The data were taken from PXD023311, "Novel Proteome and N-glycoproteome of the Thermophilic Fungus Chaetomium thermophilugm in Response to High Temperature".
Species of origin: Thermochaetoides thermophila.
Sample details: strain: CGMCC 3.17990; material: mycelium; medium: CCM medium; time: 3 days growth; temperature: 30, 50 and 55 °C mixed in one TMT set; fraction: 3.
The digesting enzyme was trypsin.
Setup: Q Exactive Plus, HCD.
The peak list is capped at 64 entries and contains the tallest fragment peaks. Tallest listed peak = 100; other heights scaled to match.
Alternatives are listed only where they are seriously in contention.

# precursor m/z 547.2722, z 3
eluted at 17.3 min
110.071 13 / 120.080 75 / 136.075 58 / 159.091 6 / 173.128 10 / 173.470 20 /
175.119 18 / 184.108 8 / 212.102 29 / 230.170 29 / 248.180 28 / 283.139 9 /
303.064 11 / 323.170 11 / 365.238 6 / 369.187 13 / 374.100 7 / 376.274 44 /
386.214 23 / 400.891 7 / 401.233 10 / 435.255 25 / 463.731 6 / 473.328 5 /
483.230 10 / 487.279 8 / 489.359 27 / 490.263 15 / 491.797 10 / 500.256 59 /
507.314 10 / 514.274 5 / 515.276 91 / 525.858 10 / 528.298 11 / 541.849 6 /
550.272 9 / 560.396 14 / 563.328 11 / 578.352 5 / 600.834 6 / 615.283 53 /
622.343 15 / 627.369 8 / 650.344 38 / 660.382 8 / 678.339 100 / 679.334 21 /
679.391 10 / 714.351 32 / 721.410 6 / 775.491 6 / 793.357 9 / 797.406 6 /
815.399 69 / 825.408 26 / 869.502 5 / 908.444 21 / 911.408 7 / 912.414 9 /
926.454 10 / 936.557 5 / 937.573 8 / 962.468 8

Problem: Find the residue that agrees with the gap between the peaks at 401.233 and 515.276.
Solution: The separation is 114.043, consistent with asparagine (N) at residue mass 114.043.

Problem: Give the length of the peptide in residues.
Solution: 12 residues long.

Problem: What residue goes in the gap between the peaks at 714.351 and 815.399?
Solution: A gap of 101.048 fits threonine (T), residue mass 101.048.

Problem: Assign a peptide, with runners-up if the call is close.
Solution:
#1 (+229.16)-NGNYFTVDNPNR (confidence 99%)

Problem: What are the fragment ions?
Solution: {"678.339": "b4", "515.276": "b3", "120.080": "immonium F", "815.399": "y7", "500.256": "y4", "136.075": "immonium Y", "615.283": "y5", "650.344": "a4", "714.351": "y6", "230.170": "whole tag", "212.102": "internal NP", "825.408": "b5", "386.214": "y3", "908.444": "b6-H2O", "175.119": "y1", "369.187": "y3-NH3", "926.454": "b6", "483.230": "y4-NH3", "401.233": "b2", "487.279": "a3", "962.468": "y8", "184.108": "internal NP-CO"}

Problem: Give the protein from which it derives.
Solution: trimethyllysine dioxygenase (CTHT_0067480, G0SGT3, Chaetomium thermophilum), residues 84 to 95.

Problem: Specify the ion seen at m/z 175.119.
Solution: m/z 175.119 = y1; the last residue (R), charge 1+.

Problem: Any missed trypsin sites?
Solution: No missed sites.